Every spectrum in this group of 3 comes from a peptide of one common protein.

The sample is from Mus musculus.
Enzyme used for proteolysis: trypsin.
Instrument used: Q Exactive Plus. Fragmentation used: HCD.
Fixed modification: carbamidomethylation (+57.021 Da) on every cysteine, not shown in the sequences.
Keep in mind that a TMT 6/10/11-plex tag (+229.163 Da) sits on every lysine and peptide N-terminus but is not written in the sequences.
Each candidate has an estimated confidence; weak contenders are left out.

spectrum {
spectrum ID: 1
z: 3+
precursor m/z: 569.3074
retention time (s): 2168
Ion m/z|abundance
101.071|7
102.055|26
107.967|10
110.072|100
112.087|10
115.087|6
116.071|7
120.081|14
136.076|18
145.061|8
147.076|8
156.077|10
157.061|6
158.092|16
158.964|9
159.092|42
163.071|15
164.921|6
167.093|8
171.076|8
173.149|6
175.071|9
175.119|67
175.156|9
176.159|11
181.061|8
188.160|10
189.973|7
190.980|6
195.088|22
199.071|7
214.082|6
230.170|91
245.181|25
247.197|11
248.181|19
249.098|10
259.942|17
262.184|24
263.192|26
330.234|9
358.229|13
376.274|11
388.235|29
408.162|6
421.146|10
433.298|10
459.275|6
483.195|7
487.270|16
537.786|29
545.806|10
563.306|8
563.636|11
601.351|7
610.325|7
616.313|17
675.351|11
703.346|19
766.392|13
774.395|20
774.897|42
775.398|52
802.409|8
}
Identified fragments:
101.07 immonium Q
102.06 immonium E
112.09 immonium R-NH3
158.09 y1-NH3
175.12 y1
230.17 whole tag
330.23 a1
358.23 b1
388.24 y4++
459.28 a2
487.27 b2
545.81 y7++
563.31 precursor-H2O+++
563.64 precursor-NH3+++
601.35 internal ENK
610.33 y8++
616.31 b3
675.35 a4
703.35 b4
802.41 b5
Proposed sequence: QEESVENKER
Match probability: 0.99

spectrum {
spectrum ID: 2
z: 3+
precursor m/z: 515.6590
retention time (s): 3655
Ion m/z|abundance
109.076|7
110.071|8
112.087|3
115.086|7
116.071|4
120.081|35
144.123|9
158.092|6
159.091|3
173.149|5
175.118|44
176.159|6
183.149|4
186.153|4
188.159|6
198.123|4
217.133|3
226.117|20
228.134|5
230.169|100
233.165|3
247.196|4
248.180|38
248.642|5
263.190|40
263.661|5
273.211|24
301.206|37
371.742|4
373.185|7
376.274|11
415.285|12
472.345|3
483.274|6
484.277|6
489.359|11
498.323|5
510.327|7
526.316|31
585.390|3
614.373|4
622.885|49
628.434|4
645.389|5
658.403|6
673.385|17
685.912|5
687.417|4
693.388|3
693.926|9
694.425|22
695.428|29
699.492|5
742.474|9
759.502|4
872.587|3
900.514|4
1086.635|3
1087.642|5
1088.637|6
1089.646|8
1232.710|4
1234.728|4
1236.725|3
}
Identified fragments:
112.09 immonium R-NH3
120.08 immonium F
158.09 y1-NH3
175.12 y1
230.17 whole tag
273.21 a1
301.21 b1
371.74 y4-NH3++
373.19 internal PQF
498.32 a3
510.33 y6++
526.32 b3
585.39 internal NLK
614.37 y8-NH3++
622.89 y8++
628.43 y3-NH3
645.39 a4
673.39 b4
742.47 y4-NH3
759.50 y4
872.59 y5
900.51 b6
Proposed sequence: APQFINLKR
Match probability: 0.99

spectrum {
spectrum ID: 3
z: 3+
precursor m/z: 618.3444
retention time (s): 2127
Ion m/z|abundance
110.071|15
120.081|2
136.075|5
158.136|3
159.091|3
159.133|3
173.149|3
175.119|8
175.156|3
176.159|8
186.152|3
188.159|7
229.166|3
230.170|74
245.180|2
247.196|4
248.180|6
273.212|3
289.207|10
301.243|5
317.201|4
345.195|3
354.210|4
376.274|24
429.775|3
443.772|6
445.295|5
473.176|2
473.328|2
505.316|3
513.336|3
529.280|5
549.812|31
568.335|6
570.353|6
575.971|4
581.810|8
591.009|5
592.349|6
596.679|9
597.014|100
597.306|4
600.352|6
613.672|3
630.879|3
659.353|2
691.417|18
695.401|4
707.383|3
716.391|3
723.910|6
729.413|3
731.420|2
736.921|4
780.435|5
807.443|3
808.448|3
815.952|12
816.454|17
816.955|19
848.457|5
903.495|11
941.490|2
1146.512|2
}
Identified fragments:
230.17 whole tag
289.21 a1
317.20 b1
376.27 y1
505.32 y2
529.28 b3-CH4SO
581.81 b6++
592.35 y3
597.01 precursor-CH4SO+++
630.88 y7++
691.42 y4
695.40 y8++
903.50 y6
Proposed sequence: SM[Oxidation]EKPDVSEK
Match probability: 0.99

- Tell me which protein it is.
  PHD finger protein 3 (Phf3, B2RQG2).